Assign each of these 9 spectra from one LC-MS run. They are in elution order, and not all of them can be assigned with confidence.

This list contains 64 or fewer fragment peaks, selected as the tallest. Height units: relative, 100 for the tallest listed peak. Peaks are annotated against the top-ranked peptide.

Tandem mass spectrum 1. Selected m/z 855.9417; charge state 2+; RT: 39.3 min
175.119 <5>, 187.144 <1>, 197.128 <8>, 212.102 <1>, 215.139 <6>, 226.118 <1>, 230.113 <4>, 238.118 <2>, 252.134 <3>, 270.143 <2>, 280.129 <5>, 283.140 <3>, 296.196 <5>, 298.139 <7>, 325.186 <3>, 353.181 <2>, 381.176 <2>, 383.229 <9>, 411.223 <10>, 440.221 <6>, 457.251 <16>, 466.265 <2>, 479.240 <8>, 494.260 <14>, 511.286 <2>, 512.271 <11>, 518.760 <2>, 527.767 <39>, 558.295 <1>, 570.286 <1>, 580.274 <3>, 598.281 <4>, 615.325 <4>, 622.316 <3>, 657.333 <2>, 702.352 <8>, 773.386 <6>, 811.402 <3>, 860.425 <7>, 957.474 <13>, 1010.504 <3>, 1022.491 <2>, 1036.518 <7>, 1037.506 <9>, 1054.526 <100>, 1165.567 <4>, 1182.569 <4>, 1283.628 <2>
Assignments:
175.12 y_1
212.10 GPG internal
226.12 PQ internal
252.13 PGP internal
283.14 GPQ internal
518.76 b_11²⁺
527.77 y_10²⁺
657.33 b_7
811.40 b_9
957.47 y_9
1036.52 b_11
1037.51 y_10-NH3
1054.53 y_10
1165.57 y_12-NH3
Plausible peptides:
* KQGSQAGPGPQLAQGMR (85%)

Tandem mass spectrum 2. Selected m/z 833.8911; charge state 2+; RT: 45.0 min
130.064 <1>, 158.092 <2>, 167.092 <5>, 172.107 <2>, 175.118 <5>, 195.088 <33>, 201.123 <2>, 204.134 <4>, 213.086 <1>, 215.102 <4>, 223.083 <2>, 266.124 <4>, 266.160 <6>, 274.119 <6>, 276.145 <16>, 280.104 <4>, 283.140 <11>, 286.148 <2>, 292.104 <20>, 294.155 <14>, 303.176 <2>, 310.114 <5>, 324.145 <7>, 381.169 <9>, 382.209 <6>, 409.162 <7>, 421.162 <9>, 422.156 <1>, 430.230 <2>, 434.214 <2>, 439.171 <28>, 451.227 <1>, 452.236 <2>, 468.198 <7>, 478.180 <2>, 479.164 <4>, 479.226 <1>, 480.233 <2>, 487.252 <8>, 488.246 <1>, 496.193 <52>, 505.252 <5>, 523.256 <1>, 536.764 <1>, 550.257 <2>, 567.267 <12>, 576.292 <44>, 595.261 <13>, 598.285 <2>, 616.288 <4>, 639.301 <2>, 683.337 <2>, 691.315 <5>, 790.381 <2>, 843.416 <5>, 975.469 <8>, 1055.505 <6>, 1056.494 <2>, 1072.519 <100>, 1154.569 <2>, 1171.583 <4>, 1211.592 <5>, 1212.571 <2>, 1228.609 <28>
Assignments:
158.09 y_1-NH3
167.09 HG-CO internal
175.12 y_1
195.09 HG internal
215.10 VD internal
274.12 a_2
283.14 PGQ internal
286.15 y_3-NH3
294.16 HGV internal
303.18 y_3
324.15 WH internal
381.17 WHG internal
382.21 VPGQ internal
421.16 b_3-H2O
434.21 y_4
439.17 b_3
468.20 a_4
478.18 b_4-H2O
479.23 y_10-H2O²⁺
480.23 WHGV internal
496.19 b_4
505.25 y_5
536.76 y_11²⁺
567.27 a_5
576.29 y_6
595.26 b_5
683.34 y_14²⁺
691.32 y_7
790.38 y_8
975.47 y_10
1055.51 y_11-NH3
1072.52 y_11
1154.57 y_12-NH3
1171.58 y_12
1211.59 y_13-NH3
1228.61 y_13
Plausible peptides:
* DWHGVPGQVDAAMAGR (99%)

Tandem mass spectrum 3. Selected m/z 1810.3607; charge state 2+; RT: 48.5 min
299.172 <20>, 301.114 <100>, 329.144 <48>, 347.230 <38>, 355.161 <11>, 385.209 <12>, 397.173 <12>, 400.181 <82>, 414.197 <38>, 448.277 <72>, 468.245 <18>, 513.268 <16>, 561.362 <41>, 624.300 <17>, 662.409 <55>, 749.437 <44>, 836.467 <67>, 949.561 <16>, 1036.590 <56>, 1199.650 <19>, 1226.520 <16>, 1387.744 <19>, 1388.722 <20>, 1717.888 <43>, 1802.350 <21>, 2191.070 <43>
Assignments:
299.17 NAL internal
301.11 DNA internal
329.14 b_3
347.23 y_3
400.18 b_4
414.20 DNAL internal
448.28 y_4
513.27 b_5
561.36 y_5
624.30 b_6-NH3
662.41 y_6
749.44 y_7
836.47 y_8
949.56 y_9
1036.59 y_10
1199.65 y_11
1226.52 b_12-NH3
1387.74 y_13
1717.89 y_16
2191.07 y_20
Plausible peptides:
* VDNALQSGNSQESVTEQDSKDSTYSLSSTLTLSK (90%)

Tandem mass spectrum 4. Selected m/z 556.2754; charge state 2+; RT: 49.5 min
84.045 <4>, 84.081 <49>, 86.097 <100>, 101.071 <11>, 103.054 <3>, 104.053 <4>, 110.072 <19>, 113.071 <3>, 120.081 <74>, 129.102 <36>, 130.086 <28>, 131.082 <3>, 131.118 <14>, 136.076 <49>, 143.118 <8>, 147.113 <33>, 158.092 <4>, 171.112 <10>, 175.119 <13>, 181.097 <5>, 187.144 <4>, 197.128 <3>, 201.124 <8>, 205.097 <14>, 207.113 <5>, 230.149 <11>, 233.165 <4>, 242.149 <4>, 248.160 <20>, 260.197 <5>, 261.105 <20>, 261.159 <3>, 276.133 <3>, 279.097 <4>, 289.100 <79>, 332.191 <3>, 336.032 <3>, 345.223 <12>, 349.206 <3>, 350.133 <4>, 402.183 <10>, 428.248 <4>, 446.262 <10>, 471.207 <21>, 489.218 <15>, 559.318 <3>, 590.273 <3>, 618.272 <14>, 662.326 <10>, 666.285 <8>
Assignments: no assignments
Plausible peptides: unknown

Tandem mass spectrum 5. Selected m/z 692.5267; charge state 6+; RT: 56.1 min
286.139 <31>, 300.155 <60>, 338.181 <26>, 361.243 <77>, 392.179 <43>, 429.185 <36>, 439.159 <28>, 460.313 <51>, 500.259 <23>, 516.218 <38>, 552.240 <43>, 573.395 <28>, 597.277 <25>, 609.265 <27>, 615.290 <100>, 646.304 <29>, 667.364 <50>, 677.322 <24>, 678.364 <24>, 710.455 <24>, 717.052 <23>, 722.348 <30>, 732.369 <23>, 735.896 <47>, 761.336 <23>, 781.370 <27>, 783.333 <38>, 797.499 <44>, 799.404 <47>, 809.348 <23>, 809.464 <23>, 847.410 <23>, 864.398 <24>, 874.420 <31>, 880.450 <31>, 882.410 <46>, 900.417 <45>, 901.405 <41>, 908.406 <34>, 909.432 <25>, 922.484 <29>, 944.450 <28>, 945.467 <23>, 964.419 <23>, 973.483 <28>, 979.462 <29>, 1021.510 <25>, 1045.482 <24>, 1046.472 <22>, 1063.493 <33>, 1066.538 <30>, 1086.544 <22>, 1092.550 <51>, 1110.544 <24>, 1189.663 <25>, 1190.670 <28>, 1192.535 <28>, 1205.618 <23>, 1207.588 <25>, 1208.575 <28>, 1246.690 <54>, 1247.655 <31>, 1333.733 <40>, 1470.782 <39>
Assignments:
286.14 PST internal
300.16 DLA internal
338.18 IHS internal
361.24 y_3
392.18 YID internal
429.19 YQH internal
439.16 DEHG internal
460.31 y_4
516.22 YQHS internal
573.40 y_5
667.36 y_13²⁺
710.46 y_6
735.90 y_14²⁺
797.50 y_7
799.40 b_7
1066.54 b_10-H2O
1189.66 y_11
1190.67 y_11 M+1
1246.69 y_12
1333.73 y_13
1470.78 y_14
Plausible peptides:
* ALVYQHSPSTYIDLAVDEHGLWAIHSGPGTHSHLVLTK (90%)

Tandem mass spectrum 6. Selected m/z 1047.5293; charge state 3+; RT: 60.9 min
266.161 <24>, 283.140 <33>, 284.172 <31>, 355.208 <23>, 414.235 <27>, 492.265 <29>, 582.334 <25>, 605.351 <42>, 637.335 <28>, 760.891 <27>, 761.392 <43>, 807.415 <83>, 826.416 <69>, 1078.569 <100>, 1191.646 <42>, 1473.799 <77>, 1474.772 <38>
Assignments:
266.16 y_2-H2O
283.14 PNA internal
284.17 y_2
355.21 y_3
414.24 b_4
492.27 y_4
605.35 y_5
760.89 b_15²⁺
761.39 b_15²⁺ M+1
807.42 y_7
1078.57 y_10
1191.65 b_12
1473.80 y_14
Plausible peptides:
* KVADALTNAVAHVDDM[Oxidation]PNALSALSDLHAHK (90%)

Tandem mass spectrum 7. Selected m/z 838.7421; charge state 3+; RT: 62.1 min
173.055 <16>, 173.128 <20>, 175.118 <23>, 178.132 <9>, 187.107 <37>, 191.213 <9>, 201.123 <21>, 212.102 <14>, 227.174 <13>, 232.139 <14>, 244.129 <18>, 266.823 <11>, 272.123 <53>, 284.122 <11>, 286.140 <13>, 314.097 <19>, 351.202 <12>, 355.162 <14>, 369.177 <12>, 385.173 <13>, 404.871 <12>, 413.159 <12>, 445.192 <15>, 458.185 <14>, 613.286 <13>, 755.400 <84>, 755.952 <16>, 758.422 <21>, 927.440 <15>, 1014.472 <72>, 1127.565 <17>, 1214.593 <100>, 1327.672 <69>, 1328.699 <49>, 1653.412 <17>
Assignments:
173.06 b_2
173.13 SI-CO internal
175.12 y_1
187.11 VS internal
201.12 SI internal
227.17 II internal
232.14 y_2
244.13 a_3
272.12 b_3
286.14 VAD internal
445.19 SIED internal
458.19 b_5
755.40 y_6
927.44 y_8
1014.47 y_9
1127.57 y_10
1214.59 y_11
1327.67 y_12
Plausible peptides:
* DGVADVSIEDSVISLSGDHC[Carbamidomethyl]IIGR (90%)

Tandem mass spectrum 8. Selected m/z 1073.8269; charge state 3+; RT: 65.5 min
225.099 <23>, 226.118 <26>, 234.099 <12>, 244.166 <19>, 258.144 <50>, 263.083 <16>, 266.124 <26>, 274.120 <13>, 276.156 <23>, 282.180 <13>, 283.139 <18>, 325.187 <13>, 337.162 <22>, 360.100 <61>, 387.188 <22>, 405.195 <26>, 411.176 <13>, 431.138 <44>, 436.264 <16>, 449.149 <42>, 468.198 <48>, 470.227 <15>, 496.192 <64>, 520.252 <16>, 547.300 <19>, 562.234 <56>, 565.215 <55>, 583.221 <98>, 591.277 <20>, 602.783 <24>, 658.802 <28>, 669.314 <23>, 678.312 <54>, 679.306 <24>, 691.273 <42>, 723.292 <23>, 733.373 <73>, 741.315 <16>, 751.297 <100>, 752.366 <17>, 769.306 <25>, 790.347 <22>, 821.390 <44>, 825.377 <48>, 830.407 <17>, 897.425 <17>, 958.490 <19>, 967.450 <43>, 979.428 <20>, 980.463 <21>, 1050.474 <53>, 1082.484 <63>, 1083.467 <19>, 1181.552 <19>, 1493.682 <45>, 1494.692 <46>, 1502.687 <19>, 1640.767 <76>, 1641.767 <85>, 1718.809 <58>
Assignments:
225.10 HS internal
226.12 PQ internal
258.14 y_2-H2O
266.12 HQ internal
274.12 SW internal
276.16 y_2
282.18 PIA internal
283.14 PQG internal
337.16 AHQ internal
387.19 y_3-H2O
405.20 y_3
411.18 WHS internal
468.20 a_4
470.23 PSAVD internal
496.19 b_4
547.30 PIAHQ internal
565.22 b_5-H2O
583.22 b_5
591.28 y_4
678.31 y_5
733.37 PIAHQW internal
741.32 a_6
751.30 b_6-H2O
769.31 b_6
825.38 y_6
967.45 y_8
979.43 b_8
1050.47 b_9
1082.48 y_9
1181.55 y_10
1493.68 y_14
1494.69 y_14 M+1
1718.81 y_16
Plausible peptides:
* DGWHSWPIAHQWPQGPSAVDAAFSWEEK (99%)

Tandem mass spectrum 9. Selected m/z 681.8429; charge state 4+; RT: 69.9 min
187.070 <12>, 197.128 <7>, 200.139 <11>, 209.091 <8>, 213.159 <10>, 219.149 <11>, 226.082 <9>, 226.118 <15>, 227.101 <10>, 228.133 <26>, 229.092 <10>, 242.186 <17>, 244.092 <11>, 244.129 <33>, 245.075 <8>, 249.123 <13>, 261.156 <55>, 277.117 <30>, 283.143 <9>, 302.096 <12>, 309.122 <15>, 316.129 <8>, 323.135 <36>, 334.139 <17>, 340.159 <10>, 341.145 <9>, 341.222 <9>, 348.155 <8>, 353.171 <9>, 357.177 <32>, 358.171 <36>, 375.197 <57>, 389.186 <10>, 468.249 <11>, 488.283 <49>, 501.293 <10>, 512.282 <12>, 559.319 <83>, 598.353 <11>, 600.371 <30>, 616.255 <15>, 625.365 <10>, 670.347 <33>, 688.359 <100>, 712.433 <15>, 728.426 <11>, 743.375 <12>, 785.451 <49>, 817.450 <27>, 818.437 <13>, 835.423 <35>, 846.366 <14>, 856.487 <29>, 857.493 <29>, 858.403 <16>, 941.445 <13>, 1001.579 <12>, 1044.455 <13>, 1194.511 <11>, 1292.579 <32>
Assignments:
187.07 b_2
200.14 NL-CO internal
226.08 EN-H2O internal
228.13 NL internal
229.09 NN internal
242.19 LK internal
244.09 EN internal
244.13 y_2-NH3
245.08 ED internal
249.12 FE-CO internal
261.16 y_2
277.12 FE internal
302.10 GED internal
316.13 b_3-H2O
334.14 b_3
348.16 FEA internal
357.18 LEN internal
358.17 y_3-NH3
375.20 y_3
488.28 y_4
559.32 y_5
670.35 y_6-H2O
688.36 y_6
743.38 b_7-H2O
835.42 y_7
858.40 b_8-H2O
1044.46 b_10-H2O
1292.58 b_12
Plausible peptides:
* EGFLKGEDGEMVKLENLFEALNNK (90%)

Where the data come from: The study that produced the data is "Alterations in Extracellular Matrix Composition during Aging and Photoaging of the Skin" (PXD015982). Sampled organism(s): Homo sapiens. The study examines how intrinsic aging and photoaging change the proteomic composition of the human dermal extracellular matrix. Skin from six donors in two groups (likely young and aged) was sampled at the hip, the inner arm (sun-protected) and the forearm (sun-exposed). Each sample was split into sequential cellular, soluble ECM and insoluble ECM fractions, which were analysed separately. Sample conditions: material: skin, inner arm (sun-protected); extract: cellular fraction (NaCl/CHAPS). Protein digestion was performed with trypsin. Note that the instrument was LTQ Orbitrap Velos.